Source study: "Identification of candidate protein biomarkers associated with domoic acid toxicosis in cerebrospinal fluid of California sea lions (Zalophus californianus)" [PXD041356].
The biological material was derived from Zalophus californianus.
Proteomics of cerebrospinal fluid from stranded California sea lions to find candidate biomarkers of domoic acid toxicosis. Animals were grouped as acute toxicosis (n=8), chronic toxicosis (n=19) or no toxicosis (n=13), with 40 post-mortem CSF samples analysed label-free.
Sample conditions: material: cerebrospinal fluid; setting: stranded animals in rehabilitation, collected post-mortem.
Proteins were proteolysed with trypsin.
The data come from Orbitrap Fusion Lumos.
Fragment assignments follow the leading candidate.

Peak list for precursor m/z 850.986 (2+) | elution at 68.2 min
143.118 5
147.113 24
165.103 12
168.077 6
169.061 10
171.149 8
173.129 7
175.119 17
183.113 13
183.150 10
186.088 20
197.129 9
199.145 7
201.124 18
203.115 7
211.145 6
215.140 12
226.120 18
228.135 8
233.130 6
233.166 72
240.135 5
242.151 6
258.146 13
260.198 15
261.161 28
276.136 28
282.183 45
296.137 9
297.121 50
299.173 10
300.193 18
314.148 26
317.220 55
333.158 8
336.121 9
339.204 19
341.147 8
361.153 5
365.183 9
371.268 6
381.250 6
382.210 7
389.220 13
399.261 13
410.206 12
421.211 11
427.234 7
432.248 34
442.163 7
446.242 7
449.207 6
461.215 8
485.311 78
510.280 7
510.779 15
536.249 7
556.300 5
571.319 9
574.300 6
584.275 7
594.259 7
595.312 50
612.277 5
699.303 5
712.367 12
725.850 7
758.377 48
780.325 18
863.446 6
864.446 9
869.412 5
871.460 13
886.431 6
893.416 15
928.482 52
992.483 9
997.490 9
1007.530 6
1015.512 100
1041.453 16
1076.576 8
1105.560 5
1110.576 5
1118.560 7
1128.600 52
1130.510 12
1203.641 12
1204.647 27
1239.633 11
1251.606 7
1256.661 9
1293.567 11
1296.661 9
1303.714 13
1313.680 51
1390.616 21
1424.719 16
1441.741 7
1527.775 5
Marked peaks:
m/z 147.113: y1
m/z 260.198: y2
m/z 485.311: y4
m/z 1203.641: y11
m/z 201.124: b2
m/z 300.193: b3
m/z 399.261: b4
m/z 1128.600: y10-H2O
m/z 183.113: b2-H2O
m/z 282.183: b3-H2O
m/z 381.250: b4-H2O
m/z 173.129: a2
m/z 371.268: a4
m/z 228.135: internal VGA
m/z 339.204: internal IPQ
Possible identities:
1) VTVVVGASQDFIPQLK (high)
Modifications: none | Bond coverage: 7 of 15 | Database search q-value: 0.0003 | Source protein: Catechol O-methyltransferase (COMT, A0A6J2BGK7) | Protein positions: 161-176 | Order taken from the database: V1-T2, G6-I12, P13-Q14
Probably mixed in: LFQGQLSGLYYDGLK/2 at m/z 851.45, with b2 261.161, y3 317.220, b3 389.220, y4 432.248, b4 446.242, b5 574.300, y5 595.312, y6 758.377, y7 871.460, y8 928.482, y9 1015.512, y11 1256.661, y12 1313.680, y13 1441.741